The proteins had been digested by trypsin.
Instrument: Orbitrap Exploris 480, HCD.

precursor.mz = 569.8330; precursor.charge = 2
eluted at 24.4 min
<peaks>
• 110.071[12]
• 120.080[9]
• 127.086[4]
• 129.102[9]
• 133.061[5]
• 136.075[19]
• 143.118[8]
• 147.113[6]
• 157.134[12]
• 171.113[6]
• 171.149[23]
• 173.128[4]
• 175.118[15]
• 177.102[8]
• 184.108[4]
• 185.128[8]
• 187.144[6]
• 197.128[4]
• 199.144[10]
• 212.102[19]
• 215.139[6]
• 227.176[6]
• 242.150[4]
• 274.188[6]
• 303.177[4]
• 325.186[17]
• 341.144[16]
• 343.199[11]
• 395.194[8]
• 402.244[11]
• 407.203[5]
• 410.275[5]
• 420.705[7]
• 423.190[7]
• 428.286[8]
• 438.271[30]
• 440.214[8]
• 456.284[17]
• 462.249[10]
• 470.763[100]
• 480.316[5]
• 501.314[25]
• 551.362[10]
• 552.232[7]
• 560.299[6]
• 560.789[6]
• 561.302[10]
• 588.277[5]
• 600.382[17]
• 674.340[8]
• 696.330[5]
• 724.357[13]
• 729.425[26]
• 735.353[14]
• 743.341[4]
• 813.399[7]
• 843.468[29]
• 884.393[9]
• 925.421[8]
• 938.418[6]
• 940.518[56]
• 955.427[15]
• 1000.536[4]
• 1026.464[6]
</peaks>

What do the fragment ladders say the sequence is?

Charge 2+ and m/z 569.8330 put the neutral mass of the precursor at 1137.651 Da.

Reading the y ions from the C-terminus, with water plus a proton (19.018) as the start:
y1 175.118: +156.100 = R
y2 303.177: +128.059 = Q
y3 402.244: +99.067 = V
y4 501.314: +99.070 = V
y5 600.382: +99.068 = V
y6 729.425: +129.043 = E
y7 843.468: +114.043 = N
y8 940.518: +97.050 = P
Difference between MH+ and the last y ion: 198.14 = possibly V + V

Putting the steps together: <gap 198.14>PNEVVVQR. This is not a full sequence.

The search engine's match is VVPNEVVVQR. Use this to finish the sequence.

VV accounts for the 198.14 gap (calc. 198.137).
Peptide mass: 1137.651 Da (calculated).

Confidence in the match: almost certain, 99%
Identified fragments:
171.149: a2
175.118: y1
184.108: int. PN-CO
197.128: int. VP
199.144: b2
212.102: int. PN
303.177: y2
341.144: int. PNE
402.244: y3
440.214: int. VPNE
462.249: y8-NH3++
470.763: y8++
501.314: y4
600.382: y5
729.425: y6
843.468: y7
940.518: y8